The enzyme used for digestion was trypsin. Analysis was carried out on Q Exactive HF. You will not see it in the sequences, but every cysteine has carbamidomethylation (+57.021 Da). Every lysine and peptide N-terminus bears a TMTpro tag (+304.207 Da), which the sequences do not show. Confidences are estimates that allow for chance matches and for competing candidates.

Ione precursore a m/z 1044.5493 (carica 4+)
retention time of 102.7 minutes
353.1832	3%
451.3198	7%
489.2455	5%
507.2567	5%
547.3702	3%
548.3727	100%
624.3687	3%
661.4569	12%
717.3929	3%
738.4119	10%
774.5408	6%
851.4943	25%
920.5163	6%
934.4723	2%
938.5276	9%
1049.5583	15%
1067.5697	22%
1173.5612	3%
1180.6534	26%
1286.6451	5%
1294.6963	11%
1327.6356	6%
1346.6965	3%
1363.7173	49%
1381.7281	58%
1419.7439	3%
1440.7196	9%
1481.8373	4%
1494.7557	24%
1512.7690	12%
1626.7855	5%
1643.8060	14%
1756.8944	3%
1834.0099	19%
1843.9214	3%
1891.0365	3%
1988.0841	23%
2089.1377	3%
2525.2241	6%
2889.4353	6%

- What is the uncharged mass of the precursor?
  4174.168 Da, from (m/z − 1.00728) × 4.

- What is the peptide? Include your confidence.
  FTANISELNSMMLSTAATPGPPGTPICSSYLIPK (0.99)

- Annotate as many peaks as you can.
  548.3727 (y2) | 1381.7281 (b10) | 1363.7173 (b10-18) | 1180.6534 (b8) | 851.4943 (b5) | 1494.7557 (b11-18) | 1988.0841 (y16) | 1067.5697 (b7) | 1834.0099 (y14) | 1049.5583 (b7-18) | 1643.8060 (b12) | 661.4569 (y3) | 1512.7690 (b11) | 1294.6963 (b9) | 738.4119 (b4) | 938.5276 (b6) | 451.3198 (y1) | 920.5163 (b6-18) | 774.5408 (y4) | 507.2567 (internal PGPPGT) | 1626.7855 (b12-17) | 1481.8373 (y10) | 2089.1377 (y17) | 353.1832 (internal TPGP) | 1756.8944 (b13) | 624.3687 (b3) | 1891.0365 (y15) | 1843.9214 (b14)

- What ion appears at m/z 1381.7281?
  Identity of m/z 1381.7281: b10 - the first 10 residues (FTANISELNS), charge 1+.